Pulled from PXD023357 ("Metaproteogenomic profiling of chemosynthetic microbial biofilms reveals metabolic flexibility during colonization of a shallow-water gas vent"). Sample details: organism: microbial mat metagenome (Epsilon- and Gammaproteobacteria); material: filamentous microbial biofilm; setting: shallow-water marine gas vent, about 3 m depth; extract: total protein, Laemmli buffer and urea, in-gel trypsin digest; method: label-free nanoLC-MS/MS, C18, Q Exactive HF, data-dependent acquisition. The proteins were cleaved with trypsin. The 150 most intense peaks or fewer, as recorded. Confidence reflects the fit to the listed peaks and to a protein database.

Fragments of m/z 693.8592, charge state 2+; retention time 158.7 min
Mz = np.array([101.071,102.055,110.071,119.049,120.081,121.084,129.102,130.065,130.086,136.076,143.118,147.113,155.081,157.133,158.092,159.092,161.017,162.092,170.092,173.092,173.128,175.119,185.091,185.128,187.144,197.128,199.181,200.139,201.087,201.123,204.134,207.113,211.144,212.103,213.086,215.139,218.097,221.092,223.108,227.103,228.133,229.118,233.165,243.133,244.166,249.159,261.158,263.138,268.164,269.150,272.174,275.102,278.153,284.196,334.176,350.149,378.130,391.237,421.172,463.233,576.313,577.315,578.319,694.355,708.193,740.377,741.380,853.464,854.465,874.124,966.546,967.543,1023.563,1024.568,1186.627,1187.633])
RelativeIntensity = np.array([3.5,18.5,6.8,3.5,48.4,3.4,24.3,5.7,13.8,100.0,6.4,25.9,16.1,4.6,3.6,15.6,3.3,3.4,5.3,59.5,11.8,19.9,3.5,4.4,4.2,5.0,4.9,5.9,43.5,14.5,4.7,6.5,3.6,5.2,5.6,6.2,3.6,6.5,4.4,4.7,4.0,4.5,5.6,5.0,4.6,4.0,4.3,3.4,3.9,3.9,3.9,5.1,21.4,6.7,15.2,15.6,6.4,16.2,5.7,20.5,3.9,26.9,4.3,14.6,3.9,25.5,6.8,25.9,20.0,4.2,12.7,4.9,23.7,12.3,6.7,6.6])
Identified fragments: 147.11: y1, 278.15: y2, 391.24: y3, 577.32: y4, 740.38: y5, 853.46: y6, 966.55: y7, 1023.56: y8, 1186.63: y9, 201.09: b2, 421.17: b4, 129.10: y1-H2O, 130.09: y1-NH3, 173.09: a2, 221.09: int(YG), 284.20: int(GLL), 334.18: int(YGL), 350.15: int(YW), 463.23: int(LYW), 576.31: int(LLYW), 102.06: E immonium, 136.08: Y immonium, 159.09: W immonium, 578.32: y4 isotope, 741.38: y5 isotope, 854.47: y6 isotope, 967.54: y7 isotope, 1024.57: y8 isotope, 1187.63: y9 isotope
Ranked matches:
1) AEYGLLYWLMK, 99%
PTMs: none
Calculated mass: 1385.7053 Da
Backbone bonds with an ion: 9 of 10
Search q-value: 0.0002
Observed mass: 1385.704 Da
Residues whose order the peaks leave open: A1-E2